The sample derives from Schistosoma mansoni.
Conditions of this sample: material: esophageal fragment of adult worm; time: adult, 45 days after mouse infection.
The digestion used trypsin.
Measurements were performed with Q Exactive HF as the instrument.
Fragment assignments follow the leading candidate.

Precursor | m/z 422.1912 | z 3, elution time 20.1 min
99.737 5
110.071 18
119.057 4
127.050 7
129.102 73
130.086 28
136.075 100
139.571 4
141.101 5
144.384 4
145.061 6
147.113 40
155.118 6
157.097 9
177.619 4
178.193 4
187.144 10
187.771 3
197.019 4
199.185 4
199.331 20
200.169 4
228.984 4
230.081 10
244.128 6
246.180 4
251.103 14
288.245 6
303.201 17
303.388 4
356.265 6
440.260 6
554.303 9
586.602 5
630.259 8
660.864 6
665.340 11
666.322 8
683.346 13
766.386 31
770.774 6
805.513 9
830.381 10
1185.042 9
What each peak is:
147.113 → y1
246.180 → y2
303.201 → y3
440.260 → y4
554.303 → y5
683.346 → y6
830.381 → y7
157.097 → b2
130.086 → y1-NH3
665.340 → y6-H2O
666.322 → y6-NH3
766.386 → y7-CH4SO
129.102 → a2
244.128 → a3
110.071 → imm(H)
136.075 → imm(Y)
Top candidate: VGDYM[Oxidation]ENHGVK (99%)
Modified residues: oxidation on M5 | Molecular formula: C53H81N15O19S | Error: -2.9 ppm | Bonds covered: 8 of 10 | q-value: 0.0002 | Measured neutral mass: 1263.552 Da